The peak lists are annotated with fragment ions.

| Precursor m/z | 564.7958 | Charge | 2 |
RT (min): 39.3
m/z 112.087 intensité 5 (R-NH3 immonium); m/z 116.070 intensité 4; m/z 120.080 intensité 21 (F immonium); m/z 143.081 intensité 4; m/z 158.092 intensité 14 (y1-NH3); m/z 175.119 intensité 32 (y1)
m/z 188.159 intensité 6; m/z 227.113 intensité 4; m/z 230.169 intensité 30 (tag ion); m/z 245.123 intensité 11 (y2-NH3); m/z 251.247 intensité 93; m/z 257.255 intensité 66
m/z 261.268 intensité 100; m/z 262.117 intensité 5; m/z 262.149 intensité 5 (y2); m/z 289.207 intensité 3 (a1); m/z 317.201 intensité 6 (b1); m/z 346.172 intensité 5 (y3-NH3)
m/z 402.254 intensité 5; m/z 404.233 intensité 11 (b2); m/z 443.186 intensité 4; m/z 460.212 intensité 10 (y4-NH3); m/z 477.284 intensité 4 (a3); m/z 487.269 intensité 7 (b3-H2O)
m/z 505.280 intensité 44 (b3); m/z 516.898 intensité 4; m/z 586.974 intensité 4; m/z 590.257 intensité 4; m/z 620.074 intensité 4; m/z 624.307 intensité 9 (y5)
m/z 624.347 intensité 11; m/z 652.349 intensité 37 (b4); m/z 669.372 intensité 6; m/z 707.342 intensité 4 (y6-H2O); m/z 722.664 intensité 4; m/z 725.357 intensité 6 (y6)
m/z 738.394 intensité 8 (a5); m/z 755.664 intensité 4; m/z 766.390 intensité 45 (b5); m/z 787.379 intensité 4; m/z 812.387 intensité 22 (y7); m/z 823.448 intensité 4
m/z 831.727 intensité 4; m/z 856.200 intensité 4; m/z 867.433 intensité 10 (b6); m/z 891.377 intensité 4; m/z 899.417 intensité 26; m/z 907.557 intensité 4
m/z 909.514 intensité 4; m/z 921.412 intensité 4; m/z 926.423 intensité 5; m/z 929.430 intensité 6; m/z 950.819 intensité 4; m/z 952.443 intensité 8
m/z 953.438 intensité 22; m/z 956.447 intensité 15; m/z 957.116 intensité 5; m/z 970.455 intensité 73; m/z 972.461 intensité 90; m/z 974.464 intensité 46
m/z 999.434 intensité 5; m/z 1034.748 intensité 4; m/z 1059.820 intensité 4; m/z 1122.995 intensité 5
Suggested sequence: [TMT6plex]-SSTFNTSR
Conf.: firm, 99%
Next best: none close
Modifications: a TMT 6/10/11-plex tag on the N-terminus | Chemical formula: C44[13C]4H78N13[15N]O17 | Theoretical neutral mass: 1127.5774 Da | Mass error: -0.3 ppm | Explained intensity: 34% | Cleavages seen: 7 of 7 | Neutral mass: 1127.577 Da

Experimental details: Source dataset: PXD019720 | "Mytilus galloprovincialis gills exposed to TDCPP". Source organism: Mytilus galloprovincialis. Gill proteins extracted in urea/thiourea/CHAPS, pooled (4 gills), acetone-precipitated, reduced, alkylated, trypsin-digested, TMT6plex-labelled, high-pH reversed-phase fractionated (8 fractions); nanoLC-MS/MS on an LTQ Orbitrap Elite. Recorded for this sample: run type: fraction series; material: gills; mixed conditions: control, solvent control (acetone) and TDCPP 10 µg/L at 7 and 28 days; extract: high pH reversed-phase peptide fraction; fraction: fraction 5. Digestion: trypsin. Analysis was carried out on LTQ Orbitrap Elite.